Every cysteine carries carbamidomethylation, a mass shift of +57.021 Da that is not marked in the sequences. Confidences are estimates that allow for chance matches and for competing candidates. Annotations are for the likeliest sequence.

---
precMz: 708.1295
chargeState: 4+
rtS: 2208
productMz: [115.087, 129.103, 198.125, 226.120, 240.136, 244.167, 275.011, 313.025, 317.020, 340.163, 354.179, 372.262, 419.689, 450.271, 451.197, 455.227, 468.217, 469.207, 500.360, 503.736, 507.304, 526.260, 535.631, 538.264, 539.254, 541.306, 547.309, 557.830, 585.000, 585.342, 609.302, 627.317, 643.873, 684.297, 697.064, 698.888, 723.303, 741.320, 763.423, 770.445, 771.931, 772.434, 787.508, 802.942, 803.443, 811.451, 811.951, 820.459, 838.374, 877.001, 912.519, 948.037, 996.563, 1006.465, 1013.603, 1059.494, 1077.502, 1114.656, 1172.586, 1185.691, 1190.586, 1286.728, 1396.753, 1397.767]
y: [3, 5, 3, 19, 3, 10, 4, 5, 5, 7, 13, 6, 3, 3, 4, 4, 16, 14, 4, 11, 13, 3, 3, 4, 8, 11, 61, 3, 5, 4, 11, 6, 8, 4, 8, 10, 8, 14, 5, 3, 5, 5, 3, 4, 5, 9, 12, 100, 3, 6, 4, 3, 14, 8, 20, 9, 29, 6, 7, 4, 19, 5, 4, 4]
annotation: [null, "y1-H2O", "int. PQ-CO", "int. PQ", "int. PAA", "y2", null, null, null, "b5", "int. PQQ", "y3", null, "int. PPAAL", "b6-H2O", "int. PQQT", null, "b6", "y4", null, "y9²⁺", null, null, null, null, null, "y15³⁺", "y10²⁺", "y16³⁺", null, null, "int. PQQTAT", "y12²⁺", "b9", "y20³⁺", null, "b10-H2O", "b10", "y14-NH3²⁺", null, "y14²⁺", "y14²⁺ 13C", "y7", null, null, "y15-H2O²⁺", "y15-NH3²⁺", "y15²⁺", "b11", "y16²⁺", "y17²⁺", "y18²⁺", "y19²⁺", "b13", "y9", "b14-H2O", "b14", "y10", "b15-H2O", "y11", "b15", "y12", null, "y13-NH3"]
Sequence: GGGPAEGSAGPPAALPQQTATPETSVKKPK [very high]
Modified residues: none; Monoisotopic mass: 2828.4668 Da; Matched intensity: 81%; Species: Homo sapiens

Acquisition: The sample was prepared from Homo sapiens. The digesting enzyme was trypsin. The method of fragmentation was HCD.